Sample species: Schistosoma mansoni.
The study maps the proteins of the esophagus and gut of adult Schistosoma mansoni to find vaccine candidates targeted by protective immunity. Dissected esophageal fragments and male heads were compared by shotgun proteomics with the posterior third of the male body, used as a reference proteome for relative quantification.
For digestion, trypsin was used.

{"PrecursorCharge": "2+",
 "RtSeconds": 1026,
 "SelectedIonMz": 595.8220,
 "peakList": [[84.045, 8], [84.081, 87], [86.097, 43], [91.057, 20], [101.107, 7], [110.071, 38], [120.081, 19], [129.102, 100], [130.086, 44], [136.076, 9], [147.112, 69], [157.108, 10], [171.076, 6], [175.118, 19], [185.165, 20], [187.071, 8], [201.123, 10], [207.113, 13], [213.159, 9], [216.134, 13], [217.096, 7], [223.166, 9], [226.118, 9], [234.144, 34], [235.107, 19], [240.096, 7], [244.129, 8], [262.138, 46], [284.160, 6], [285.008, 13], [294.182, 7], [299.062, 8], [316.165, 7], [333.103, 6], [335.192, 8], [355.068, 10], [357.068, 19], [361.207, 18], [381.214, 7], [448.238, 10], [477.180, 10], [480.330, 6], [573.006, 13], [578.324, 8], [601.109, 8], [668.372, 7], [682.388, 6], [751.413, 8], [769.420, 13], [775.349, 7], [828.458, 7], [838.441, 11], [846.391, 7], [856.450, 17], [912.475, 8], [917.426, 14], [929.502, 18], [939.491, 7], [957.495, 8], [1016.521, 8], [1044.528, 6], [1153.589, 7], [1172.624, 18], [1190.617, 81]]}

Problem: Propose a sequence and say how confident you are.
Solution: RPLIDSSSTSK
Est. probability: 99%

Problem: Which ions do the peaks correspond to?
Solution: 84.081 [K-NH3 immonium]; 86.097 [L/I immonium]; 101.107 [K immonium]; 129.102 [y1-H2O]; 130.086 [y1-NH3]; 147.112 [y1]; 216.134 [y2-H2O]; 234.144 [y2]; 335.192 [y3]; 480.330 [b4]; 578.324 [b5-NH3]; 682.388 [b6]; 751.413 [b7-H2O]; 769.420 [b7]; 828.458 [a8]; 838.441 [b8-H2O]; 856.450 [b8]; 929.502 [a9]; 939.491 [b9-H2O]; 957.495 [b9]; 1016.521 [y10-H2O]; 1044.528 [b10]

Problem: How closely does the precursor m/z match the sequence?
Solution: The mass error is -0.7 ppm, as the calculated m/z is 595.8224.

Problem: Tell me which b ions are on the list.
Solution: b4, b6, b7, b8, b9 and b10.

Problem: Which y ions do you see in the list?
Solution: y1, y2 and y3.

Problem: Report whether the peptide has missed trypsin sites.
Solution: There are none.